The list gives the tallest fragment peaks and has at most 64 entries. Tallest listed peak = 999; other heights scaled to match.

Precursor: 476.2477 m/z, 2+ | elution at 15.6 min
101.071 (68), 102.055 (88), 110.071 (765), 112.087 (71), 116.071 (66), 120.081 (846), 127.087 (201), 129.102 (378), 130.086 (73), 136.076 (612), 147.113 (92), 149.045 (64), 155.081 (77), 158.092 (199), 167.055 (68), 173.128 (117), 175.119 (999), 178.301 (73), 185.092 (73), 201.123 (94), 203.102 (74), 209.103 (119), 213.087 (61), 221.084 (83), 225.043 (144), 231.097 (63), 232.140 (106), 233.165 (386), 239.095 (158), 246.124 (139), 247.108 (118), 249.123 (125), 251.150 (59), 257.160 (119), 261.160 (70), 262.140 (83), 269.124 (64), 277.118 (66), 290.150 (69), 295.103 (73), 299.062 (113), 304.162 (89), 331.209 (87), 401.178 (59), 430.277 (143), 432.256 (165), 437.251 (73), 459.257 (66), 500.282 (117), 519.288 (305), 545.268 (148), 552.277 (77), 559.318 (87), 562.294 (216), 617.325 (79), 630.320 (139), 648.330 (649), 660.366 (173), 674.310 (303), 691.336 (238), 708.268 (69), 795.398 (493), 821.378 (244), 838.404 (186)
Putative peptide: IFESK[Carbamyl]ER (long shot, 35%); [Carbamyl]-IFESKER (long shot, 20%); something else (toss-up, 45%)
The peaks do not settle the modification site.
What each peak is under the best match:
- immonium E, 102.055
- immonium R-NH3, 112.087
- immonium F, 120.081
- y1-NH3, 158.092
- y1, 175.119
- a2, 233.165
- int(FE-CO), 249.123
- b2, 261.160
- int(FE), 277.118
- y2, 304.162
- y4-NH3, 545.268
- y4, 562.294
- b5-H2O, 630.320
- b5, 648.330
- y5-NH3, 674.310
- y5, 691.336
- y6-NH3, 821.378
- y6, 838.404

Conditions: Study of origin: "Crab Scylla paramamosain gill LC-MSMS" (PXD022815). The sample was prepared from Scylla paramamosain. Digested with trypsin. How were the spectra acquired? On Orbitrap Fusion Lumos, using HCD.